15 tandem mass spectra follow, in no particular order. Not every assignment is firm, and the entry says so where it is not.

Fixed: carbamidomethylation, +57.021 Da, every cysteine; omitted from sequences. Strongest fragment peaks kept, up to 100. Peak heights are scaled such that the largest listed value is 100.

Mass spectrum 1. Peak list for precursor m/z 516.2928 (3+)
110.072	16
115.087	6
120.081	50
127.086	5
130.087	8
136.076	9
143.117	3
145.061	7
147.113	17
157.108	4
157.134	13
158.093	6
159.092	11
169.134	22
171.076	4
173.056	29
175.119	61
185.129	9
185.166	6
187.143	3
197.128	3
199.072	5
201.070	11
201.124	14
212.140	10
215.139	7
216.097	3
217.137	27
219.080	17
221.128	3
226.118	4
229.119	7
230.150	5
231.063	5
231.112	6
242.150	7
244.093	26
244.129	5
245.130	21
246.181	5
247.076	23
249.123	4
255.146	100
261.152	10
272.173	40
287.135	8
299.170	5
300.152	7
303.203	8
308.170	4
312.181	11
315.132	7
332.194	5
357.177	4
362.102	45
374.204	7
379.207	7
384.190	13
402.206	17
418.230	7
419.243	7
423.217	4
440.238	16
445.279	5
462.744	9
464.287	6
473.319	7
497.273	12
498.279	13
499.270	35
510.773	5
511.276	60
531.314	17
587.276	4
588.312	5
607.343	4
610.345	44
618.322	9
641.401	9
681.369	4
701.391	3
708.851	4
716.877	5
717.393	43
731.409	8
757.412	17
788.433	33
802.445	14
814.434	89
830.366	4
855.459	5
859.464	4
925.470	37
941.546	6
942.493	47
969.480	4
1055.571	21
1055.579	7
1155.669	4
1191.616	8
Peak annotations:
- 147.113: y1 +K
- 261.152: y2 +N
- 332.194: y3 +A
- 445.279: y4 +I
- 641.401: y6 +PV
- 941.546: y9 +GKD
- 1155.669: y11 +TI
- 717.393: y13++ +MF
- 245.130: b2 +LM
- 130.087: y1-NH3
- 244.129: y2-NH3
- 588.312: b5-H2O
- 217.137: a2
- 120.081: imm(F)
Proposed peptide: LMFTIGKDPVIANK (90%)

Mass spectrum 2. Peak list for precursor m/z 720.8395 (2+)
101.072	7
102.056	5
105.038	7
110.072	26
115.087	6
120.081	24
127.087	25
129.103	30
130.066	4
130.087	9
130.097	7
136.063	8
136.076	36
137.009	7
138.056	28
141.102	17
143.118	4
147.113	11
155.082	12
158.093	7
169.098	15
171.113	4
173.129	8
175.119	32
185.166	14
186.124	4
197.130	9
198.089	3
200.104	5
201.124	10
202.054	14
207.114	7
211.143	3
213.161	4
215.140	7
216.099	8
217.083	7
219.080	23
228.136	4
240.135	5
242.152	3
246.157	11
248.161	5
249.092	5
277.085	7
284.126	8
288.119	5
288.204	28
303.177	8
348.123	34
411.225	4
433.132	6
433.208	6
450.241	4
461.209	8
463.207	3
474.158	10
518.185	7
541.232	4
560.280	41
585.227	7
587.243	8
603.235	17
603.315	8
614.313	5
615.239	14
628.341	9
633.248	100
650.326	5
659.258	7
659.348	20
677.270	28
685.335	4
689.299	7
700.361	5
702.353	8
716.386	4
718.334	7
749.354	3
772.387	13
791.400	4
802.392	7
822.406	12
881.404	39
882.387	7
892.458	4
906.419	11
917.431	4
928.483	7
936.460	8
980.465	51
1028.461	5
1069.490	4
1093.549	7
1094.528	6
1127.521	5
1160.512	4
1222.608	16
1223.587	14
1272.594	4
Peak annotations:
- 175.119: y1 +R
- 288.204: y2 +L
- 603.315: y5 +EAD
- 718.334: y6 +D
- 881.404: y7 +Y
- 980.465: y8 +V
- 1093.549: y9 +I
- 1222.608: y10 +E
- 219.080: b2 +AM[+15.9949]
- 348.123: b3 +E
- 461.209: b4 +I
- 560.280: b5 +V
- 158.093: y1-NH3
- 155.082: b2-CH4SO
- 284.126: b3-CH4SO
- 102.056: imm(E)
- 136.076: imm(Y)
Proposed peptide: AM[+15.9949]EIVYDEADLR (99%)

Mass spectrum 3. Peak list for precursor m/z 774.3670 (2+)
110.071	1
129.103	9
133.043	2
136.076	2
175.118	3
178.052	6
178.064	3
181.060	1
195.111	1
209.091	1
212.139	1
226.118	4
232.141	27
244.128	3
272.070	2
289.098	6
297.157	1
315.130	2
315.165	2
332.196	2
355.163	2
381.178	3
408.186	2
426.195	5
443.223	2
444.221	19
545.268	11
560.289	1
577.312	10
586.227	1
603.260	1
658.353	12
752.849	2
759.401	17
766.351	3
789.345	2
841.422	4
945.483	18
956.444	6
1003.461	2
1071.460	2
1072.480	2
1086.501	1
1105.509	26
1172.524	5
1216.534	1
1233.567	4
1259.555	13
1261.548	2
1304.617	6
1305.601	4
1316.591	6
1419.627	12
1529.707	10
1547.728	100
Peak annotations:
- 175.118: y1 +R
- 232.141: y2 +G
- 444.221: y4 +PD
- 545.268: y5 +T
- 658.353: y6 +L
- 759.401: y7 +T
- 945.483: y8 +W
- 1105.509: y9 +C
- 1233.567: y10 +Q
- 1304.617: y11 +A
- 1419.627: y12 +D
- 244.128: b2 +KD
- 315.165: b3 +A
- 443.223: b4 +Q
- 603.260: b5 +C
- 789.345: b6 +W
- 1003.461: b8 +TL
- 1316.591: b11 +TPD
- 1216.534: y10-NH3
- 226.118: b2-H2O
- 297.157: b3-H2O
- 426.195: b4-NH3
- 586.227: b5-NH3
- 1086.501: b9-H2O
- 1547.728: p
- 289.098: int(QC)
- 315.130: int(DAQ)
- 133.043: imm(C(cam))
Proposed peptide: KDAQCWTLTPDGR (99%)

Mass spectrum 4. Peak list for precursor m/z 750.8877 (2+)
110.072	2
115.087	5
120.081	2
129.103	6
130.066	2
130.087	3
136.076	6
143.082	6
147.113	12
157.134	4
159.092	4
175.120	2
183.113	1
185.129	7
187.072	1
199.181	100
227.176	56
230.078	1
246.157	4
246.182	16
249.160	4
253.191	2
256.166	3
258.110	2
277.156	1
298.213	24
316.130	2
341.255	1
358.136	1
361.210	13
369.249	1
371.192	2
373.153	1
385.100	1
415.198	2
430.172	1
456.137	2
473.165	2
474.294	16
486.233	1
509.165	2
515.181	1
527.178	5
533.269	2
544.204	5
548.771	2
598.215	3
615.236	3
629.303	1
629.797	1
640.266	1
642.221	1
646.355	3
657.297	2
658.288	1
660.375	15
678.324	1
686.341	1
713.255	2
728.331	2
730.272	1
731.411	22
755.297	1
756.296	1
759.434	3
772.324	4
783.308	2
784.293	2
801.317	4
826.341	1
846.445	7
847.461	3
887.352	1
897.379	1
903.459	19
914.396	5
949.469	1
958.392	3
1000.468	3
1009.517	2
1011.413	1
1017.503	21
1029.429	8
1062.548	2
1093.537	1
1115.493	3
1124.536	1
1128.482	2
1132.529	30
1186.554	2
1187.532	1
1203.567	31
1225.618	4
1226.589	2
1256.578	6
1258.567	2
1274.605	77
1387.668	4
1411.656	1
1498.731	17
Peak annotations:
- 147.113: y1 +K
- 246.182: y2 +V
- 361.210: y3 +D
- 474.294: y4 +L
- 660.375: y5 +W
- 731.411: y6 +A
- 846.445: y7 +D
- 903.459: y8 +G
- 1017.503: y9 +N
- 1132.529: y10 +D
- 1203.567: y11 +A
- 1274.605: y12 +A
- 227.176: b2 +II
- 298.213: b3 +A
- 369.249: b4 +A
- 129.103: y1-H2O
- 130.087: y1-NH3
- 1000.468: y9-NH3
- 199.181: a2
- 341.255: a4
- 115.087: int(AA-CO)
- 143.082: int(AA)
- 157.134: int(IA-CO)
- 185.129: int(IA)
- 187.072: int(AD)
- 230.078: int(DN)
- 256.166: int(IAA)
- 258.110: int(AAD)
- 358.136: int(ADNG)
- 371.192: int(IAAD)
- 373.153: int(DAW)
- 415.198: int(WLD)
- 430.172: int(GDAW)
- 486.233: int(DAWL)
- 159.092: imm(W)
Proposed peptide: IIAADNGDAWLDVK (99%)

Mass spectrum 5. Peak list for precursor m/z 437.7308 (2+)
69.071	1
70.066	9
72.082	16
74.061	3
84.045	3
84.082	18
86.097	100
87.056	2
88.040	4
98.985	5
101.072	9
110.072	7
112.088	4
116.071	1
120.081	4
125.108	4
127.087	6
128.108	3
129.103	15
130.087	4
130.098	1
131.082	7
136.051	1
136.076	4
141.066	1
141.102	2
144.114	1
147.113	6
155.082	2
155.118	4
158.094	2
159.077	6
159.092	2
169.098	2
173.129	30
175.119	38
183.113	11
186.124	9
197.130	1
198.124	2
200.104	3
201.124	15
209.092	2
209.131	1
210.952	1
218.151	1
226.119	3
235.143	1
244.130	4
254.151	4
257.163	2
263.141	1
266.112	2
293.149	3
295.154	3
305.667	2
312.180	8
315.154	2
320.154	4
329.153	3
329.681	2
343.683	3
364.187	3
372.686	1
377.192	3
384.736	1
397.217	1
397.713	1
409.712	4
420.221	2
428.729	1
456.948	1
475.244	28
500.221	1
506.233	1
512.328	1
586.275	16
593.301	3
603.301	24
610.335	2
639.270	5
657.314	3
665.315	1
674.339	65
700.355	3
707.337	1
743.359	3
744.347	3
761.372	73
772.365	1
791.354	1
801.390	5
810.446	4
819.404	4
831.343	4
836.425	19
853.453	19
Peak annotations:
- 175.119: y1 +R
- 312.180: y2 +H
- 475.244: y3 +Y
- 603.301: y4 +Q
- 674.339: y5 +A
- 761.372: y6 +S
- 201.124: b2 +LS
- 158.094: y1-NH3
- 295.154: y2-NH3
- 586.275: y4-NH3
- 657.314: y5-NH3
- 743.359: y6-H2O
- 744.347: y6-NH3
- 183.113: b2-H2O
- 254.151: b3-H2O
- 173.129: a2
- 428.729: p-H2O++
- 131.082: int(SA-CO)
- 141.066: int(SA-H2O)
- 159.077: int(SA)
- 200.104: int(AQ)
- 84.045: imm(Q-NH3)
- 86.097: imm(L/I)
- 101.072: imm(Q)
- 110.072: imm(H)
- 112.088: imm(R-NH3)
- 136.076: imm(Y)
Proposed peptide: LSAQYHR (99%)

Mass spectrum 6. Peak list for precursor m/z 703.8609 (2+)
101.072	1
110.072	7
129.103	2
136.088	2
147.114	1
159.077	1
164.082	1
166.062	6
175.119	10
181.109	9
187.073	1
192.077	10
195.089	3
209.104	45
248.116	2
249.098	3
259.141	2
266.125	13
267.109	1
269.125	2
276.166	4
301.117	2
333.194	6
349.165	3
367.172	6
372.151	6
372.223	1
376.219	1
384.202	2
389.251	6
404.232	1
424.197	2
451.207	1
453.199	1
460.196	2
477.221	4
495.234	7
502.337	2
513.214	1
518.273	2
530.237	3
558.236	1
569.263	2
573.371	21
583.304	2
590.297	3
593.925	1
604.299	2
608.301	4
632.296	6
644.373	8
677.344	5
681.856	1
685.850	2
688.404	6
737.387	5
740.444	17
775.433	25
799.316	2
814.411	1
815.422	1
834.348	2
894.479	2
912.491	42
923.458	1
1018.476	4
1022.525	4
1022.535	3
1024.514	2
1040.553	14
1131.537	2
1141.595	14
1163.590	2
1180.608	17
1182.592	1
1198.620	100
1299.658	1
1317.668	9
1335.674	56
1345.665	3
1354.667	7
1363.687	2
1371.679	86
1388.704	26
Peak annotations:
- 175.119: y1 +R
- 276.166: y2 +T
- 389.251: y3 +L
- 502.337: y4 +I
- 573.371: y5 +A
- 688.404: y6 +D
- 775.433: y7 +S
- 912.491: y8 +H
- 1040.553: y9 +Q
- 1141.595: y10 +T
- 1198.620: y11 +G
- 1335.674: y12 +H
- 209.104: b2 +AH
- 266.125: b3 +G
- 367.172: b4 +T
- 495.234: b5 +Q
- 632.296: b6 +H
- 834.348: b8 +SD
- 453.199: b9++ +A
- 1018.476: b10 +I
- 1131.537: b11 +L
- 259.141: y2-NH3
- 372.223: y3-NH3
- 894.479: y8-H2O
- 1022.535: y9-H2O
- 1180.608: y11-H2O
- 1317.668: y12-H2O
- 248.116: b3-H2O
- 349.165: b4-H2O
- 477.221: b5-H2O
- 608.301: b12-NH3++
- 181.109: a2
- 604.299: a6
- 159.077: int(GT)
- 187.073: int(DA)
- 195.089: int(HG)
- 424.197: int(HGTQ)
- 101.072: imm(Q)
- 110.072: imm(H)
Proposed peptide: AHGTQHSDAILTR (99%)

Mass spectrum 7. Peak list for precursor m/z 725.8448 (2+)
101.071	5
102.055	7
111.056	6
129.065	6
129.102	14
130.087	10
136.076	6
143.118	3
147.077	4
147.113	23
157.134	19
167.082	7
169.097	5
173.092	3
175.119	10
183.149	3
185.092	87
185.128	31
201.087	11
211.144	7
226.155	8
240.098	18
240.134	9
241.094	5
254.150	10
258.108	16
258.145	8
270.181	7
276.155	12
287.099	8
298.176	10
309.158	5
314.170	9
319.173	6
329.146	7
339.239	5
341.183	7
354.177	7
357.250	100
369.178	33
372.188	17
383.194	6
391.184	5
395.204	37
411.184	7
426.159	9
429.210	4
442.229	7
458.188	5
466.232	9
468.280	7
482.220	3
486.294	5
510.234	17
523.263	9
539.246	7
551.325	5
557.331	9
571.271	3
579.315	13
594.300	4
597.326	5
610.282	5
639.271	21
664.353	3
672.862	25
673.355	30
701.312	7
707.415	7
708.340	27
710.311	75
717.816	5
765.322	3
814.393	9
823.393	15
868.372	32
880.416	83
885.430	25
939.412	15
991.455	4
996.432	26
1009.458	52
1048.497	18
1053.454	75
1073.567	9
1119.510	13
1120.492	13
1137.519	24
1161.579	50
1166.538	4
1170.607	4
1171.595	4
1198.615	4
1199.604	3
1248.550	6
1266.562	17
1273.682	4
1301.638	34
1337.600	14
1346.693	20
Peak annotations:
- 175.119: y1 +R
- 395.204: y3 +GY
- 510.234: y4 +D
- 639.271: y5 +E
- 710.311: y6 +A
- 823.393: y7 +I
- 880.416: y8 +G
- 1009.458: y9 +E
- 1137.519: y10 +Q
- 1266.562: y11 +E
- 1337.600: y12 +A
- 185.128: b2 +IA
- 314.170: b3 +E
- 442.229: b4 +Q
- 571.271: b5 +E
- 991.455: y9-H2O
- 1119.510: y10-H2O
- 1120.492: y10-NH3
- 1248.550: y11-H2O
- 610.282: b6-H2O
- 157.134: a2
- 329.146: int(AEQ)
- 458.188: int(AEQE)
- 101.071: imm(Q)
- 102.055: imm(E)
- 136.076: imm(Y)
Proposed peptide: IAEQEGIAEDGYR (99%)

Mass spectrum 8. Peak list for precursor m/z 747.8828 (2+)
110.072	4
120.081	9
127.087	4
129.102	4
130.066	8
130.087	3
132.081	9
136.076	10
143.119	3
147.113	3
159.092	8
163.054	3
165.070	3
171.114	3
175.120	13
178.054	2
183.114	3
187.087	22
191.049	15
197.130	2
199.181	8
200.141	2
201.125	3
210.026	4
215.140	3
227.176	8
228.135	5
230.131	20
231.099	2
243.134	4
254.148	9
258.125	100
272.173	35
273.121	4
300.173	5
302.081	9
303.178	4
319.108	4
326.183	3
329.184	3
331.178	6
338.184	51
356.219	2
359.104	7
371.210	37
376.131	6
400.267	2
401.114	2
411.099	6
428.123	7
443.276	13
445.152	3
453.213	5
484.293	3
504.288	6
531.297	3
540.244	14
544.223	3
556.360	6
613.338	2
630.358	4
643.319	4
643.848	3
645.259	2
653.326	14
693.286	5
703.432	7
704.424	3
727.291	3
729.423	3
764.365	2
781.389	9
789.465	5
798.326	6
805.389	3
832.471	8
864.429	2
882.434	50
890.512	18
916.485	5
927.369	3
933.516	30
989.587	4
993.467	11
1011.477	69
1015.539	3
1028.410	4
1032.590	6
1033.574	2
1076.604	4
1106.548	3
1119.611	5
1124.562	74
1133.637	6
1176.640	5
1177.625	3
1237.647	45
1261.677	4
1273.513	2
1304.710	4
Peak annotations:
- 175.120: y1 +R
- 338.184: y2 +Y
- 453.213: y3 +D
- 540.244: y4 +S
- 653.326: y5 +I
- 781.389: y6 +Q
- 882.434: y7 +T
- 1011.477: y8 +E
- 1124.562: y9 +L
- 1237.647: y10 +L
- 258.125: b2 +AW
- 371.210: b3 +L
- 484.293: b4 +L
- 613.338: b5 +E
- 764.365: y6-NH3
- 864.429: y7-H2O
- 993.467: y8-H2O
- 1106.548: y9-H2O
- 230.131: a2
- 183.114: int(IS-H2O)
- 199.181: int(LL-CO)
- 201.125: int(IS)
- 215.140: int(LE-CO)
- 227.176: int(LL)
- 231.099: int(ET)
- 243.134: int(LE)
- 300.173: int(WL)
- 329.184: int(QIS)
- 356.219: int(LLE)
- 136.076: imm(Y)
- 159.092: imm(W)
Proposed peptide: AWLLETQISDYR (99%)

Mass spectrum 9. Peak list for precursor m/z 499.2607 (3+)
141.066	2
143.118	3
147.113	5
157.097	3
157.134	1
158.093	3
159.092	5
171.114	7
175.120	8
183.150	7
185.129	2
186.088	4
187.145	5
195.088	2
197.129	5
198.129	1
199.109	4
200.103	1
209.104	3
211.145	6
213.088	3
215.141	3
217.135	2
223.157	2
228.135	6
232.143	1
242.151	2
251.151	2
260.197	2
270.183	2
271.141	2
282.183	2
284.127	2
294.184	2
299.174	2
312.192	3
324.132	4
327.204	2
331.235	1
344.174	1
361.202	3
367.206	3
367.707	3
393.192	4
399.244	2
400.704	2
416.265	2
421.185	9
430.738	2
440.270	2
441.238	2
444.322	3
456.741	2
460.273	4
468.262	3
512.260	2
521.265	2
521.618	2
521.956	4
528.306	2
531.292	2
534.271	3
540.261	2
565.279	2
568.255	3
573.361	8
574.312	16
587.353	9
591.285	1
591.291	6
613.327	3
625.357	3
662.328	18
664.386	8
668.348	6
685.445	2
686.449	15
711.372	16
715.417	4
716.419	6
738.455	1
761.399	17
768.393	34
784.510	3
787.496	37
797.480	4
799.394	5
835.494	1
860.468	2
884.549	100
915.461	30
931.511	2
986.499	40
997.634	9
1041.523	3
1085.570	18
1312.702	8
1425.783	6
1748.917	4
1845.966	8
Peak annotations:
- 175.120: y1 +R
- 232.143: y2 +G
- 416.265: y4 +AI
- 531.292: y5 +D
- 668.348: y6 +H
- 799.394: y7 +M
- 456.741: y8++ +L
- 1041.523: y9 +E
- 521.265: y9++
- 613.327: y11++ +AI
- 157.097: b2 +GV
- 271.141: b3 +N
- 158.093: y1-NH3
- 512.260: y9-H2O++
- 711.372: y13-NH3++
Proposed peptide: GVNAIELMHDAIGR (90%)

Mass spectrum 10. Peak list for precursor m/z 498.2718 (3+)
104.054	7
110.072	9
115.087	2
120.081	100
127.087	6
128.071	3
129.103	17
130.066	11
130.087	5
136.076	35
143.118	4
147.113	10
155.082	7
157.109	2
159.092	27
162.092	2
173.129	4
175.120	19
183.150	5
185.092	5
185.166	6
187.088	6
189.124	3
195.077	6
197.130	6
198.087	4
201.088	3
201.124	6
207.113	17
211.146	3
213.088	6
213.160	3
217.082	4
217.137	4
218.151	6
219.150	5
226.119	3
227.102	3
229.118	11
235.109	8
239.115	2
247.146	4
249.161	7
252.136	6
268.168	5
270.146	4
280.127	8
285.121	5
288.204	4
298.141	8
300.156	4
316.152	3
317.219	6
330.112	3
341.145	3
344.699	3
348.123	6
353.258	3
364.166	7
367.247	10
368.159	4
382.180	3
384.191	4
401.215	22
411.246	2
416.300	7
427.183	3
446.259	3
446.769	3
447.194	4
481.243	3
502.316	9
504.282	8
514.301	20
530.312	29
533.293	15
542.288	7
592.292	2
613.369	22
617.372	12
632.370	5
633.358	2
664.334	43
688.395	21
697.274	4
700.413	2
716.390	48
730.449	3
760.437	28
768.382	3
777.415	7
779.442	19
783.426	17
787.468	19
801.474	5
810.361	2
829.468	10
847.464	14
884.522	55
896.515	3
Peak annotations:
- 147.113: y1 +K
- 218.151: y2 +A
- 317.219: y3 +V
- 446.259: y4 +E
- 533.293: y5 +S
- 664.334: y6 +M
- 777.415: y7 +I
- 367.247: b3 +RPI
- 530.312: b4 +Y
- 716.390: b5 +W
- 829.468: b6 +I
- 129.103: y1-H2O
- 130.087: y1-NH3
- 201.124: y2-NH3
- 175.120: b3-H2O++
- 502.316: a4
- 688.395: a5
- 801.474: a6
- 298.141: int(SEV-H2O)
- 300.156: int(EVA)
- 316.152: int(SEV)
- 330.112: int(MSE-H2O)
- 348.123: int(MSE)
- 447.194: int(MSEV)
- 104.054: imm(M)
- 136.076: imm(Y)
- 159.092: imm(W)
Proposed peptide: RPIYWIMSEVAK (99%)

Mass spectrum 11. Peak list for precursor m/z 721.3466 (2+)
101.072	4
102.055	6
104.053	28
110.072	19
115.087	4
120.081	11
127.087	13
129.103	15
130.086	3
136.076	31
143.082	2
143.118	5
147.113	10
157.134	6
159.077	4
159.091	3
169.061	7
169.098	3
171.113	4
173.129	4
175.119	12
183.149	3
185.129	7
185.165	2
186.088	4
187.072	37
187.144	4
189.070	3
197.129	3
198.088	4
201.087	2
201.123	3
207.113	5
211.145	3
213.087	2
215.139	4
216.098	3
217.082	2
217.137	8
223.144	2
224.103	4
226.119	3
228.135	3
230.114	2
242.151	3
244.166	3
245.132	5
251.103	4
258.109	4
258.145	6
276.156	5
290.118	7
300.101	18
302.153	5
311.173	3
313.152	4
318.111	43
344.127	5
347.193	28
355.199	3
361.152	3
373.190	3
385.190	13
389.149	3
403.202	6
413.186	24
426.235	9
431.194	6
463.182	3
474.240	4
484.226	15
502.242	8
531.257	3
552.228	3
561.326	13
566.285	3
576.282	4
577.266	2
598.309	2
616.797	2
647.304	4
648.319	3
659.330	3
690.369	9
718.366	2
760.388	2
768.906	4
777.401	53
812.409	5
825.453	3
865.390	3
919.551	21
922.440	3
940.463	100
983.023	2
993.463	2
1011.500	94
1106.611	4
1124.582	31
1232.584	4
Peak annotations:
- 147.113: y1 +K
- 276.156: y2 +E
- 347.193: y3 +A
- 561.326: y5 +TI
- 690.369: y6 +E
- 777.401: y7 +S
- 940.463: y8 +Y
- 1011.500: y9 +A
- 1124.582: y10 +L
- 187.072: b2 +EG
- 318.111: b3 +M
- 431.194: b4 +L
- 129.103: y1-H2O
- 130.086: y1-NH3
- 258.145: y2-H2O
- 648.319: y12-NH3++
- 169.061: b2-H2O
- 300.101: b3-H2O
- 413.186: b4-H2O
- 484.226: b5-H2O
- 102.055: a1
- 159.077: a2
- 290.118: a3
- 403.202: a4
- 157.134: int(LA-CO)
- 185.129: int(LA)
- 187.144: int(TI-CO)
- 189.070: int(GM)
- 197.129: int(TI-H2O)
- 201.087: int(AE)
- 215.139: int(TI)
- 217.082: int(SE)
- 217.137: int(ML-CO)
- 245.132: int(ML)
- 251.103: int(YS)
- 302.153: int(GML)
- 373.190: int(GMLA)
- 104.053: imm(M)
- 136.076: imm(Y)
Proposed peptide: EGMLAYSETIAEK (99%)

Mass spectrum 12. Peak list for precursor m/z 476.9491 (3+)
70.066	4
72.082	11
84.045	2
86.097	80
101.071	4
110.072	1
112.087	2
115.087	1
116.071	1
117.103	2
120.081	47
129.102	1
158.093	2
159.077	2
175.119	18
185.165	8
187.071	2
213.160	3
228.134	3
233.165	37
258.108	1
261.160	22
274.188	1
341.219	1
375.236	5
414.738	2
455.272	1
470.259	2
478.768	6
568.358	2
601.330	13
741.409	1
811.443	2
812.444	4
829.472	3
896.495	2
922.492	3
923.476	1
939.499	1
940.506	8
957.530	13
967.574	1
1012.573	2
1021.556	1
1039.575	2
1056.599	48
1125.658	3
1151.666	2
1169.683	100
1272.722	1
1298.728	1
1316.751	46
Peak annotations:
- 175.119: y1 +R
- 274.188: y2 +V
- 375.236: y3 +T
- 601.330: y5 +PE
- 414.738: y7++ +AR
- 478.768: y8++ +Q
- 261.160: b2 +LF
- 158.093: y1-NH3
- 811.443: y7-NH3
- 939.499: y8-NH3
- 470.259: y8-NH3++
- 1298.728: y11-NH3
- 233.165: a2
- 185.165: int(IV-CO)
- 213.160: int(IV)
- 228.134: int(VQ)
- 341.219: int(IVQ)
- 455.272: int(VQAR)
- 70.066: imm(P)
- 72.082: imm(V)
- 84.045: imm(E-H2O)
- 86.097: imm(L/I)
- 101.071: imm(Q)
- 112.087: imm(R-NH3)
- 120.081: imm(F)
Proposed peptide: LFIVQARPETVR (99%)

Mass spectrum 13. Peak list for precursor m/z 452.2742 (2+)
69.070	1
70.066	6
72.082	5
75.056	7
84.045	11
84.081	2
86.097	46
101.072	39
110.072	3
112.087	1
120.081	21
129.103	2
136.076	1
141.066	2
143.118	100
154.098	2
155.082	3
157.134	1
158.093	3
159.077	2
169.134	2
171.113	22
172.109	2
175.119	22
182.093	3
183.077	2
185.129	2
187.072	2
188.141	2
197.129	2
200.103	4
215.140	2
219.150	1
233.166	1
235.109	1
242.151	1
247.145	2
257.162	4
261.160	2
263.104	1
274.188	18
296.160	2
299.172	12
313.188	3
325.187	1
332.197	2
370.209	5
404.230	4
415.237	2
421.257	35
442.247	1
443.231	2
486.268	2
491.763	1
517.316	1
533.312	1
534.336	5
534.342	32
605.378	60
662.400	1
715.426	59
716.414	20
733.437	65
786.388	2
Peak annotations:
- 175.119: y1 +R
- 274.188: y2 +V
- 421.257: y3 +F
- 534.342: y4 +L
- 605.378: y5 +A
- 733.437: y6 +Q
- 171.113: b2 +GI
- 299.172: b3 +Q
- 370.209: b4 +A
- 158.093: y1-NH3
- 257.162: y2-NH3
- 404.230: y3-NH3
- 517.316: y4-NH3
- 716.414: y6-NH3
- 143.118: a2
- 157.134: int(AL-CO)
- 172.109: int(QA-CO)
- 185.129: int(AL)
- 200.103: int(QA)
- 219.150: int(FV-CO)
- 233.166: int(LF-CO)
- 242.151: int(IQ)
- 247.145: int(FV)
- 261.160: int(LF)
- 313.188: int(IQA)
- 332.197: int(ALF)
- 72.082: imm(V)
- 84.045: imm(Q-NH3)
- 86.097: imm(L/I)
- 101.072: imm(Q)
- 112.087: imm(R-NH3)
- 120.081: imm(F)
Proposed peptide: GIQALFVR (99%)

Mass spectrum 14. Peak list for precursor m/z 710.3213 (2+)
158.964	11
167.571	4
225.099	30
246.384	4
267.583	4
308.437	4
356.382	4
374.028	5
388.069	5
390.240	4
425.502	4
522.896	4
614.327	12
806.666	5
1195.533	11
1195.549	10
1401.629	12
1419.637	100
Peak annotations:
- 390.240: y4
- 614.327: y6 +SH
- 1195.549: y12
- 225.099: b2 +SH
- 1419.637: p
Proposed peptide: SHSNDHGASHGSVK (60%)

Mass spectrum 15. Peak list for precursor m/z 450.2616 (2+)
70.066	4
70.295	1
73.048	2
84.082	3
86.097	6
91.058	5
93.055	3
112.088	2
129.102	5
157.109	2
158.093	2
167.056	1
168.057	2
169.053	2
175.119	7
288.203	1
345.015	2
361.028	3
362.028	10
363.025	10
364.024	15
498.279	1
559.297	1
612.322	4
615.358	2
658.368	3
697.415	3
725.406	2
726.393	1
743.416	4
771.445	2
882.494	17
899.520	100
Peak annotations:
- 175.119: y1 +R
- 288.203: y2 +L
- 615.358: y5 +VNN
- 743.416: y6 +Q
- 498.279: b4
- 612.322: b5 +N
- 725.406: b6 +L
- 157.109: y1-H2O
- 158.093: y1-NH3
- 726.393: y6-NH3
- 697.415: a6
- 899.520: p
- 86.097: imm(L/I)
- 112.088: imm(R-NH3)
Proposed peptide: RQVNNLR (90%)

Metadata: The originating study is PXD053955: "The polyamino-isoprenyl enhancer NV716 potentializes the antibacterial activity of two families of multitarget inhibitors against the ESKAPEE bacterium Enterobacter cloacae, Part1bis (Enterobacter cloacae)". Organism of origin: Enterobacter cloacae. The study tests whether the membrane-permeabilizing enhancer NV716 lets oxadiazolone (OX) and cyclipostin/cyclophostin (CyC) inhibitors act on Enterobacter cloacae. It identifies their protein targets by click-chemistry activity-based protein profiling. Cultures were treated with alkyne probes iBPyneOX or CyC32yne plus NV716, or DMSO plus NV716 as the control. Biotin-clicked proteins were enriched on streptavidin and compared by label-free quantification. enzyme=trypsin. These spectra were measured on Q Exactive Plus. Processing: isotope clusters collapsed and converted to charge 1; other peaks left as measured.